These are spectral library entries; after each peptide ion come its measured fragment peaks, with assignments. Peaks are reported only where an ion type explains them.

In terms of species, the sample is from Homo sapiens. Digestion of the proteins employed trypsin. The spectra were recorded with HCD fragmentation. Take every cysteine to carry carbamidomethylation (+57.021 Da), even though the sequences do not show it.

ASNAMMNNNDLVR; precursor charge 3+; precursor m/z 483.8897
(131.0814 m/z, 24) a2
(141.0656 m/z, 8) b2-H2O
(158.0921 m/z, 27) y1-NH3
(159.0762 m/z, 21) b2
(175.1187 m/z, 84) y1
(184.0713 m/z, 9) internal SN-H2O
(186.0869 m/z, 19) internal NA
(202.0820 m/z, 20) internal SN
(229.0930 m/z, 10) internal NN
(235.0928 m/z, 10) internal MM-CO
(246.0894 m/z, 10) internal MN
(255.1077 m/z, 17) b3-H2O
(257.1604 m/z, 12) y2-NH3
(263.0880 m/z, 6) internal MM
(273.1187 m/z, 59) b3
(274.1866 m/z, 76) y2
(316.1606 m/z, 17) a4
(317.1271 m/z, 19) internal NAM
(326.1443 m/z, 9) b4-H2O
(344.1556 m/z, 57) b4
(387.2704 m/z, 100) y3
(457.1867 m/z, 6) b5-H2O
(458.1663 m/z, 11) b5-NH3
(475.1968 m/z, 21) b5
(502.2976 m/z, 91) y4
(589.2072 m/z, 7) b6-NH3
(599.3135 m/z, 19) y5-NH3
(616.3398 m/z, 56) y5
(713.3561 m/z, 32) y6-NH3
(730.3829 m/z, 39) y6
(827.3987 m/z, 44) y7-NH3
(844.4250 m/z, 39) y7
(958.4401 m/z, 27) y8-NH3
(975.4647 m/z, 21) y8
(1089.4849 m/z, 6) y9-NH3
(1106.5062 m/z, 8) y9
ID confidence: high, 99%

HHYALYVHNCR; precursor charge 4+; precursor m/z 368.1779
(185.1280 m/z, 4) internal AL
(219.5972 m/z, 10) b3^2
(235.1439 m/z, 19) internal YV-CO
(237.1339 m/z, 12) internal VH
(247.1295 m/z, 13) a2
(249.1600 m/z, 39) internal LY-CO
(255.1176 m/z, 3) b4^2
(263.1386 m/z, 4) internal YV
(275.1245 m/z, 98) b2
(277.1530 m/z, 16) internal LY
(293.6288 m/z, 67) y4^2
(335.1487 m/z, 12) y2
(343.1631 m/z, 29) y5^2
(348.1917 m/z, 3) internal YAL
(372.1640 m/z, 3) internal HYA
(416.1819 m/z, 5) y6-NH3^2
(420.1772 m/z, 51) b3-H2O
(424.6934 m/z, 43) y6^2
(432.1659 m/z, 12) y3-NH3
(438.1876 m/z, 29) b3
(449.1917 m/z, 77) y3
(481.2365 m/z, 24) y7^2
(491.2173 m/z, 3) b4-H2O
(509.2246 m/z, 30) b4
(516.7521 m/z, 9) y8^2
(569.2204 m/z, 9) y4-NH3
(586.2499 m/z, 100) y4
(622.3048 m/z, 18) b5
(668.2953 m/z, 3) y5-NH3
(685.3192 m/z, 58) y5
(785.3695 m/z, 11) b6
(848.3787 m/z, 32) y6
ID confidence: high, 99%

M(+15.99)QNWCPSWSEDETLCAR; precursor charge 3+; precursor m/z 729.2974
(101.0714 m/z, 10) immonium Q
(102.0557 m/z, 12) immonium E
(133.0431 m/z, 8) immonium C(cam)
(158.0919 m/z, 7) y1-NH3
(159.0914 m/z, 100) immonium W
(175.1188 m/z, 48) y1
(259.0738 m/z, 11) b2-NH3
(276.1007 m/z, 26) b2
(372.1309 m/z, 9) b3-H2O
(389.1583 m/z, 8) y3-NH3
(390.1434 m/z, 12) b3
(406.1860 m/z, 24) y3
(519.2704 m/z, 14) y4
(576.2222 m/z, 11) b4
(620.3135 m/z, 29) y5
(864.3870 m/z, 26) y7
(993.4233 m/z, 12) y8
(1080.4520 m/z, 33) y9
ID confidence: high, 99%

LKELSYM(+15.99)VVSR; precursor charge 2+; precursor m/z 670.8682
(225.1597 m/z, 2) b2-NH3
(242.1864 m/z, 28) b2
(262.1512 m/z, 7) y2
(353.2176 m/z, 8) b3-H2O
(361.2209 m/z, 3) y3
(371.2285 m/z, 27) b3
(456.3163 m/z, 2) a4
(460.2887 m/z, 3) y4
(484.3111 m/z, 6) b4
(543.3282 m/z, 2) y5-CH4SO
(582.3256 m/z, 11) y10-CH4SO^2
(607.3247 m/z, 4) y5
(614.3229 m/z, 33) y10^2
(638.8644 m/z, 22) prec-CH4SO^2
(770.3874 m/z, 19) y6
(793.4216 m/z, 26) y7-CH4SO
(857.4163 m/z, 51) y7
(906.5023 m/z, 25) y8-CH4SO
(970.5031 m/z, 49) y8
(1035.5480 m/z, 48) y9-CH4SO
(1081.5315 m/z, 6) y9-H2O
(1099.5441 m/z, 100) y9
ID confidence: high, 99%

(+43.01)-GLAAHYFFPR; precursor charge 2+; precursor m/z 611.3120
(86.0972 m/z, 100) immonium L/I
(110.0717 m/z, 86) immonium H
(115.0871 m/z, 8) internal AA-CO
(120.0811 m/z, 19) immonium F
(136.0757 m/z, 11) immonium Y
(143.0817 m/z, 4) internal AA
(175.1192 m/z, 15) y1
(181.1083 m/z, 9) internal AH-CO
(185.1284 m/z, 3) internal LA
(186.1236 m/z, 9) a2
(209.1031 m/z, 21) internal AH
(214.1184 m/z, 59) b2
(255.1452 m/z, 22) y2-NH3
(272.1713 m/z, 13) y2
(273.1342 m/z, 11) internal HY-CO
(280.1397 m/z, 10) internal AAH
(285.1555 m/z, 34) b3
(301.1285 m/z, 9) internal HY
(356.1921 m/z, 9) b4
(372.1661 m/z, 3) internal AHY
(402.2117 m/z, 4) y3-NH3
(419.2378 m/z, 12) y3
(433.7186 m/z, 16) y6^2
(443.2014 m/z, 4) internal AAHY
(493.2508 m/z, 10) b5
(566.3079 m/z, 35) y4
(656.3126 m/z, 4) b6
(729.3708 m/z, 67) y5
(866.4309 m/z, 36) y6
(937.4627 m/z, 23) y7
(1008.4992 m/z, 17) y8
ID confidence: high, 99%

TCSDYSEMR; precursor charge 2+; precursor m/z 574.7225
(133.0434 m/z, 5) immonium C(cam)
(136.0760 m/z, 1) immonium Y
(175.1193 m/z, 10) y1
(234.0907 m/z, 9) a2
(248.0707 m/z, 1) internal CS
(262.0857 m/z, 19) b2
(306.1593 m/z, 10) y2
(363.0979 m/z, 2) internal CSD
(435.2018 m/z, 1) y3
(464.1453 m/z, 2) b4
(522.2345 m/z, 16) y4
(524.1982 m/z, 2) y8^2
(565.7172 m/z, 1) prec-H2O^2
(566.2161 m/z, 2) prec-H2O^2+i
(685.2979 m/z, 28) y5
(800.3251 m/z, 19) y6
(843.2855 m/z, 1) b7
(869.3434 m/z, 2) y7-H2O
(887.3573 m/z, 100) y7
(1047.3871 m/z, 8) y8
ID confidence: high, 99%